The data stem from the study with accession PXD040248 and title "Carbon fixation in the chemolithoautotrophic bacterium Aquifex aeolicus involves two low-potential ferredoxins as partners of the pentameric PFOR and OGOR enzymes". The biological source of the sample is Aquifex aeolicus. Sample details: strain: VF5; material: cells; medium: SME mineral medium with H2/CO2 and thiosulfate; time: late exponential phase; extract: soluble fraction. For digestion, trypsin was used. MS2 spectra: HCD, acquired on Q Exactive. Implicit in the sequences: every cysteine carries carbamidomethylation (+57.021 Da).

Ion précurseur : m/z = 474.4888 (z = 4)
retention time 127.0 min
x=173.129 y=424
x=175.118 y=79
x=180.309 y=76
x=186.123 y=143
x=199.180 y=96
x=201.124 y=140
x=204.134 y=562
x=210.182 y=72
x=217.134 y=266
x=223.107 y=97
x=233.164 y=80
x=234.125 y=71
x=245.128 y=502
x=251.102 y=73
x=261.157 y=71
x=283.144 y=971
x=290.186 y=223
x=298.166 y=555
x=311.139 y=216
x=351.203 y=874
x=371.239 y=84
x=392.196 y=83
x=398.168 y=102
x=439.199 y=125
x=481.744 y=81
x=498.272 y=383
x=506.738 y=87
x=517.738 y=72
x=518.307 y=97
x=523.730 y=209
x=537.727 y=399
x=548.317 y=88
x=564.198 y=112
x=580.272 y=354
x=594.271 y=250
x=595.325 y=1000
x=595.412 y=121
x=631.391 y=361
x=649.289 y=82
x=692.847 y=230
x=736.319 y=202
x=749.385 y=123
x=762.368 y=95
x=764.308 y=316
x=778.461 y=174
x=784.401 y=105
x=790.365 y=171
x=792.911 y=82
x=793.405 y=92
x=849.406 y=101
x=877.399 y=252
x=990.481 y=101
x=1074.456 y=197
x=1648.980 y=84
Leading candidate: FYSLCEHHLLPFFGK (confident)
PTMs: only the fixed ones | Elemental formula: C92H127N21O21S | Precursor error: +1.3 ppm | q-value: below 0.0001 | Protein match: GTP cyclohydrolase 1 (folE, O66603) | Taxon: Aquifex aeolicus | Observed mass: 1893.926 Da | Order not fixed by the main ion series: F1-Y2, C5-H8, G14-K15
What each peak is:
x=173.129 y=424 <int. SL-CO>
x=175.118 y=79 <n/a>
x=180.309 y=76 <n/a>
x=186.123 y=143 <y2-H2O>
x=199.180 y=96 <n/a>
x=201.124 y=140 <int. SL>
x=204.134 y=562 <y2>
x=210.182 y=72 <n/a>
x=217.134 y=266 <int. PF-CO>
x=223.107 y=97 <int. YS-CO>
x=233.164 y=80 <n/a>
x=234.125 y=71 <n/a>
x=245.128 y=502 <int. PF>
x=251.102 y=73 <int. YS>
x=261.157 y=71 <n/a>
x=283.144 y=971 <a2>
x=290.186 y=223 <n/a>
x=298.166 y=555 <y5^2>
x=311.139 y=216 <b2>
x=351.203 y=874 <y3>
x=371.239 y=84 <n/a>
x=392.196 y=83 <int. PFF>
x=398.168 y=102 <b3>
x=439.199 y=125 <n/a>
x=481.744 y=81 <n/a>
x=498.272 y=383 <y4>
x=506.738 y=87 <n/a>
x=517.738 y=72 <n/a>
x=518.307 y=97 <n/a>
x=523.730 y=209 <n/a>
x=537.727 y=399 <b8^2>
x=548.317 y=88 <n/a>
x=564.198 y=112 <int. CEHH>
x=580.272 y=354 <n/a>
x=594.271 y=250 <b9^2>
x=595.325 y=1000 <y5>
x=595.412 y=121 <n/a>
x=631.391 y=361 <n/a>
x=649.289 y=82 <n/a>
x=692.847 y=230 <y11^2>
x=736.319 y=202 <n/a>
x=749.385 y=123 <y12^2>
x=762.368 y=95 <n/a>
x=764.308 y=316 <n/a>
x=778.461 y=174 <n/a>
x=784.401 y=105 <y13-NH3^2>
x=790.365 y=171 <n/a>
x=792.911 y=82 <y13^2>
x=793.405 y=92 <n/a>
x=849.406 y=101 <n/a>
x=877.399 y=252 <n/a>
x=990.481 y=101 <n/a>
x=1074.456 y=197 <b8>
x=1648.980 y=84 <n/a>